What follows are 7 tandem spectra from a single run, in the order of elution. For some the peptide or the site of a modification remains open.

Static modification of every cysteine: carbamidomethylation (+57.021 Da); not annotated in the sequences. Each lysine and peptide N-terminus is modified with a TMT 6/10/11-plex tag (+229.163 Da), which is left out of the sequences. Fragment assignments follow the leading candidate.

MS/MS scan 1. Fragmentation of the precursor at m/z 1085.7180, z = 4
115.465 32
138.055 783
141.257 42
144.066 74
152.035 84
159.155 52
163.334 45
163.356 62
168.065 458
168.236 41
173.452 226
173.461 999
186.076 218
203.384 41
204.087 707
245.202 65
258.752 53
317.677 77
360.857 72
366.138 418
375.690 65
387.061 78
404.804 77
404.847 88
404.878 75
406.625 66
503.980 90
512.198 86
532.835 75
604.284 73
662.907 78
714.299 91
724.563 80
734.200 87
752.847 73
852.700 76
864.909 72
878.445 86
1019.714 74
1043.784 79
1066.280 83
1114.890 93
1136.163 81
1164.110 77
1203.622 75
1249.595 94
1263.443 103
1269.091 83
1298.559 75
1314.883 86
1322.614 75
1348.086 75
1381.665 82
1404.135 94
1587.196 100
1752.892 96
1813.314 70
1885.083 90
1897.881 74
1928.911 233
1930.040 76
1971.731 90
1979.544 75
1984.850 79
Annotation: none
ID: not identified

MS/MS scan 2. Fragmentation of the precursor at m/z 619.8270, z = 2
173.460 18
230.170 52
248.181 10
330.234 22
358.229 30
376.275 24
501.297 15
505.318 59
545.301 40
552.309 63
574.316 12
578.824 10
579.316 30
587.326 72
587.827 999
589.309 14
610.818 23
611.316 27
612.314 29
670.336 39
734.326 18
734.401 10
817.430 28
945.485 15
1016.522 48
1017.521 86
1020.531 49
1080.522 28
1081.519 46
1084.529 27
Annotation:
ion	m/z
y1 +K	376.28
y2 +E	505.32
b2 +AG	358.23
b5 +DTC	734.33
a2	330.23
prec-18(2+)	610.82
prec-17(2+)	611.32
tag ion	230.17
ID: AGDTCEK
Conf.: 45%

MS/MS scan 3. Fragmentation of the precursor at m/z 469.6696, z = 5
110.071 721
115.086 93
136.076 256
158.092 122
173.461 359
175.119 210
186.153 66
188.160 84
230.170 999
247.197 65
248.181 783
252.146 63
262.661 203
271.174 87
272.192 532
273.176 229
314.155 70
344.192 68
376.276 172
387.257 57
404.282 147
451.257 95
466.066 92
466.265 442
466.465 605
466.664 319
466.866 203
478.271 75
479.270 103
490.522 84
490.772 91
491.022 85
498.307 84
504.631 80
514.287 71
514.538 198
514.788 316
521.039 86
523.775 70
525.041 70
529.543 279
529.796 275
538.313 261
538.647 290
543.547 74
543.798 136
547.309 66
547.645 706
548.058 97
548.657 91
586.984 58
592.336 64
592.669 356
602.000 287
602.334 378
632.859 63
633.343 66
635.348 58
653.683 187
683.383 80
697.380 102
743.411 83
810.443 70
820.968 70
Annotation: none
ID: unassigned

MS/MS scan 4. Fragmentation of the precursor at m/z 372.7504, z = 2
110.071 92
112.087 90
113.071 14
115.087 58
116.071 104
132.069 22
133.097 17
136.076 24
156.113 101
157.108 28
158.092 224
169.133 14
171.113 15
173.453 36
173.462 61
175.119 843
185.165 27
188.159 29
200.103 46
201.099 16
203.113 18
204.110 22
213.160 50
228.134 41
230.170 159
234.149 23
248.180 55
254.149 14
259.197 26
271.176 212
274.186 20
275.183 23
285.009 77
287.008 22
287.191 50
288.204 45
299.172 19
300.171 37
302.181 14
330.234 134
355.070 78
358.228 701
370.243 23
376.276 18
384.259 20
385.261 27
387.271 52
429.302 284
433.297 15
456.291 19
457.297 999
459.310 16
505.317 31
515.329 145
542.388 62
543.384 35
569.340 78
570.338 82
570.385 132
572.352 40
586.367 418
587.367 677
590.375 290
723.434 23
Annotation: none
ID: no peptide assigned

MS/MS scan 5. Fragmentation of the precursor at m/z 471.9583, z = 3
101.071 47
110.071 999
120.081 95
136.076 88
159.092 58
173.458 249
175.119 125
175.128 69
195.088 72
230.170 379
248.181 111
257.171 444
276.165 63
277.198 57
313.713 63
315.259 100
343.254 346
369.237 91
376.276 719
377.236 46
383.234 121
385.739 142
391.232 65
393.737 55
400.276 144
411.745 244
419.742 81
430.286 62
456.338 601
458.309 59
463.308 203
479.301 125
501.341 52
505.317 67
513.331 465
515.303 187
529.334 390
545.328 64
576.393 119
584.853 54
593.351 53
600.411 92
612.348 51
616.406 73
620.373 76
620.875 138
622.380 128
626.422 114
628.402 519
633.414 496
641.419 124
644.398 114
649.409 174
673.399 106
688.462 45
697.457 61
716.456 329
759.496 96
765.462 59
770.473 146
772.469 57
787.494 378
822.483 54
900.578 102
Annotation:
ion	m/z
y1 +K	376.28
y2 +H	513.33
y2(2+)	257.17
b1 +I	343.25
b4 +PLY	716.46
b5 +A	787.49
a1	315.26
a4	688.46
a5	759.50
imm. H	110.07
imm. Y	136.08
tag ion	230.17
ID: IPLYANHK
Conf.: 55%
Probably mixed in: AVIQVSQIVAR (3+, m/z 471.63): y1 175.12, b2 400.28, y4 458.31, b4 641.42, y6 673.40, y7 772.47

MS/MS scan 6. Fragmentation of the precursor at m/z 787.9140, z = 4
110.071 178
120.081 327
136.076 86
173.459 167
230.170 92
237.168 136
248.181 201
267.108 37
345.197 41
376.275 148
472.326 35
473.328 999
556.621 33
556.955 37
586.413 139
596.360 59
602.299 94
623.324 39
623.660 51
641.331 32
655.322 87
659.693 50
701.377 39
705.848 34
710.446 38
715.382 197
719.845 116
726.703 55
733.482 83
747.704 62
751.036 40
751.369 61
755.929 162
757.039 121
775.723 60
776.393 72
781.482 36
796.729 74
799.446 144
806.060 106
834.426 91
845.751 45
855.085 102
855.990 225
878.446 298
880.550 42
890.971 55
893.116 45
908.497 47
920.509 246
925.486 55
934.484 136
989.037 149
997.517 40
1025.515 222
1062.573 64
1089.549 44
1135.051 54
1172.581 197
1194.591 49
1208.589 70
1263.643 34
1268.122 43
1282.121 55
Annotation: none
ID: no peptide assigned

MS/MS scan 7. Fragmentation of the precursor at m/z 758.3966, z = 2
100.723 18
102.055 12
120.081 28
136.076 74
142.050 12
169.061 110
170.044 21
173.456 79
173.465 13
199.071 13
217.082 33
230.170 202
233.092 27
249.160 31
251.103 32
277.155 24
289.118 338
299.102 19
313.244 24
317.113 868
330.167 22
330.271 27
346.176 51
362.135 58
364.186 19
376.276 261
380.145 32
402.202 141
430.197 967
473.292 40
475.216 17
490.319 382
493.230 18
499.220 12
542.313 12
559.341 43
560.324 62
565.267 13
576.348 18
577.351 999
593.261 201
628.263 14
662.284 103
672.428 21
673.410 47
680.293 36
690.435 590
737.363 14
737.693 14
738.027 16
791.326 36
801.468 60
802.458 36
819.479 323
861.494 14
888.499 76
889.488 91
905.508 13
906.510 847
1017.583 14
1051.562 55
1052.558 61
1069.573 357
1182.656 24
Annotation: none
ID: unknown

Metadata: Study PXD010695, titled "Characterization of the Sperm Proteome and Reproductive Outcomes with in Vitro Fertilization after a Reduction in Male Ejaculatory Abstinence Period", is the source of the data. Origin (species): Homo sapiens. Experimental condition: material: sperm from semen; clinical group: normal. The digesting enzyme was trypsin. Note that the data were acquired on Orbitrap Fusion with HCD fragmentation.